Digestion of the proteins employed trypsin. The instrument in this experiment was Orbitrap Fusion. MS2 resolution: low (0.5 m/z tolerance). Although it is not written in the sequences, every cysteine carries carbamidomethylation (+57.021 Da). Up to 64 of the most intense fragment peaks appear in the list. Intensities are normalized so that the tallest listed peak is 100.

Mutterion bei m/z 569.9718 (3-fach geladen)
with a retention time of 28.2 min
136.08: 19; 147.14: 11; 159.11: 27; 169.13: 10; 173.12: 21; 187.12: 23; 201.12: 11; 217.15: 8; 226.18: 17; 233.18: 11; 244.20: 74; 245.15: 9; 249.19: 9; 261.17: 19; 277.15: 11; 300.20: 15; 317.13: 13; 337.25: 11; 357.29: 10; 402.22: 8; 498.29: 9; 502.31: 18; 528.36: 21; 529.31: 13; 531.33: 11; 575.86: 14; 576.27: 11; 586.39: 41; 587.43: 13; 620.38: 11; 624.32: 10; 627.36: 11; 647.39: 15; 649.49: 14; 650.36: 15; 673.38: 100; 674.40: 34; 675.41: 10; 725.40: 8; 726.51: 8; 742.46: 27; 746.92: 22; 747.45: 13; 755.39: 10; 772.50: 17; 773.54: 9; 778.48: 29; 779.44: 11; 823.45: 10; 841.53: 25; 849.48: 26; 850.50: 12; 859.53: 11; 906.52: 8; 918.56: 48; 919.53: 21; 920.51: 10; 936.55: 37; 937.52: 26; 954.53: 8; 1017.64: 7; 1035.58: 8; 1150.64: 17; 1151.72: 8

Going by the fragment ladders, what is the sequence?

With a charge of 3+, the precursor at m/z 569.9718 amounts to 1706.894 Da as a neutral molecule.

y series, reading in from the C-terminus, initial value water plus a proton (19.018):
y1 147.14: +128.12 = K/Q
y2 244.20: +97.06 = P
y3 357.29: +113.09 = L/I
y5 529.31: +172.02 = possibly A + T, or D + G (order not shown)
y6 586.39: +57.08 = G
y7 673.38: +86.99 = S
y8 772.50: +99.12 = V
y9 859.53: +87.03 = S
Beyond the last y ion, up to the whole peptide (MH+): 848.37 = an unread stretch

In the b series, reading runs from the N-terminus and begins at a proton (1.007):
b2 226.18: +225.17 = possibly K/Q + P (order not shown)
b4 502.31: +276.13 = possibly E + F, or E + M(+15.99), or L/I + Y (order not shown)
b5 649.49: +147.18 = F
b6 778.48: +128.99 = E
b7 849.48: +71.00 = A
b8 936.55: +87.07 = S
b9 1035.58: +99.03 = V

That gives [225.17][276.13]FEASVSG[172.02]LP(K/Q); these steps do not settle the rest. L is written for L/I.

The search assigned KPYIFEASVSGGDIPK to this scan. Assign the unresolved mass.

225.17 = KP (calculated 225.148)
276.13 = YI (calculated 276.147)
172.02 = GD (calculated 172.048)
Calculated mass 1706.888 Da; observed 1706.894 Da.

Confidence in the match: near certain
Fragment assignments: 136.08 = Imm-Y; 147.14 = y1+; 226.18 = b2+; 244.20 = y2+; 337.25 = y7++; 357.29 = y3+; 502.31 = b4+; 529.31 = y5+; 586.39 = y6+; 587.43 = y6+ isotope; 649.49 = b5+; 673.38 = y7+; 674.40 = y7+ isotope; 755.39 = y8-NH3+; 772.50 = y8+; 773.54 = y8+ isotope; 778.48 = b6+; 779.44 = b6+ isotope; 849.48 = b7+; 850.50 = b7+ isotope; 859.53 = y9+; 918.56 = b8-H2O+; 919.53 = b8-H2O+ isotope; 936.55 = b8+; 937.52 = b8+ isotope; 1017.64 = b9-H2O+; 1035.58 = b9+